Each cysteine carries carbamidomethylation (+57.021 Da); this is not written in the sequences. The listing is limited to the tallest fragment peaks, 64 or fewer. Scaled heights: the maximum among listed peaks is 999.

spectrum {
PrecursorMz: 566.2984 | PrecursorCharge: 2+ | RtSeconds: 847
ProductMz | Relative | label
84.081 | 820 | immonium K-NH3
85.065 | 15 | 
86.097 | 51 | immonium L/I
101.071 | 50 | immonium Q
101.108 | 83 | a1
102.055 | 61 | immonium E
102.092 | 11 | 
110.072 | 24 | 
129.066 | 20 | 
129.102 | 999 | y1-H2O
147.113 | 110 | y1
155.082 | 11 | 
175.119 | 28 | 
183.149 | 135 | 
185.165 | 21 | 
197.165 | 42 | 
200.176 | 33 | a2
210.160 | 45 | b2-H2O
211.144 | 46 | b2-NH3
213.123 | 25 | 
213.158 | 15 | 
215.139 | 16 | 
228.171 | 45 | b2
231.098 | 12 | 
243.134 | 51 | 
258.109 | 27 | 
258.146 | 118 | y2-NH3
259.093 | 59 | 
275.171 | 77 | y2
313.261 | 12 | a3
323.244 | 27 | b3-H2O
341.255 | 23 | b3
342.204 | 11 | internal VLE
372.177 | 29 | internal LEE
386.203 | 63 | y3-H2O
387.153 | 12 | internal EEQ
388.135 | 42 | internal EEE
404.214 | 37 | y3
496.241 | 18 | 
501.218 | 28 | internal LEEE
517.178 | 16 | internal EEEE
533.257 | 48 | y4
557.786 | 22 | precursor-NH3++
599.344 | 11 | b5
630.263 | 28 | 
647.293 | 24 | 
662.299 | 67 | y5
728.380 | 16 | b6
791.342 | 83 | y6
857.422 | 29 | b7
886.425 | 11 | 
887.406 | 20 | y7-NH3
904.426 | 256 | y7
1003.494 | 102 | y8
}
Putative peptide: KVLEEEEQK (99%)
PTMs: none
Matched intensity: 85%
Neutral mass: 1130.582 Da
Residues the ladder does not order: none

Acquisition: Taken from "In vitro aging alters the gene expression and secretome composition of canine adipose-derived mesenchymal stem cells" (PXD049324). Species: Canis lupus familiaris. Recorded for this sample: strain: adipose-derived mesenchymal stem cells; material: secretome (conditioned culture medium); health: healthy donor; medium: serum-free DMEM low glucose, 48 h; extract: TCA/deoxycholate protein precipitation, trypsin digest. The digestion used trypsin. Mass spectrometer used: Q Exactive Plus.